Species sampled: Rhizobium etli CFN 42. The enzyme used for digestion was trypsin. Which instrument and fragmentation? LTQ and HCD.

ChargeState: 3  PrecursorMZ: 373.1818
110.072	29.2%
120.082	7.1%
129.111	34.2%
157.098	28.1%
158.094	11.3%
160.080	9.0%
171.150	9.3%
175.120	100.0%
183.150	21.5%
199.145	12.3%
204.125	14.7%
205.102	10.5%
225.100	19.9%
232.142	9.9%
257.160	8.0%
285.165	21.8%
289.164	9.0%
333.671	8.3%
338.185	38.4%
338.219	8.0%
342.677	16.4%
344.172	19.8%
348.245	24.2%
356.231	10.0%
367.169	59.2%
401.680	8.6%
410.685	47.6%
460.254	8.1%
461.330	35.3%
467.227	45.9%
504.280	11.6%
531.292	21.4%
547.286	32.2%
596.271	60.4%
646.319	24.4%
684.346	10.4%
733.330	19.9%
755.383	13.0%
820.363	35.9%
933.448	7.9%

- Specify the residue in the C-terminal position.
  Arginine, R.

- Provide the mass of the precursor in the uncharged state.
  The calculation (m/z − 1.00728) × 3 returns 1116.524 Da.

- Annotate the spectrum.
  110.072 = immonium H; 157.098 = a2; 158.094 = y1-17; 175.120 = y1; 225.100 = int SH; 338.185 = y2; 344.172 = y8(3+); 367.169 = y5(2+); 401.680 = y6-18(2+); 410.685 = y6(2+); 467.227 = y3; 596.271 = y4; 733.330 = y5; 820.363 = y6; 933.448 = y7

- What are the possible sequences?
  SPLSHEEYR
Posterior probability: 99%
Likely co-fragmented peptide: MTMAHSVEGR (3+), giving 232.142 = y2; 460.254 = y4; 547.286 = y5; 684.346 = y6; 755.383 = y7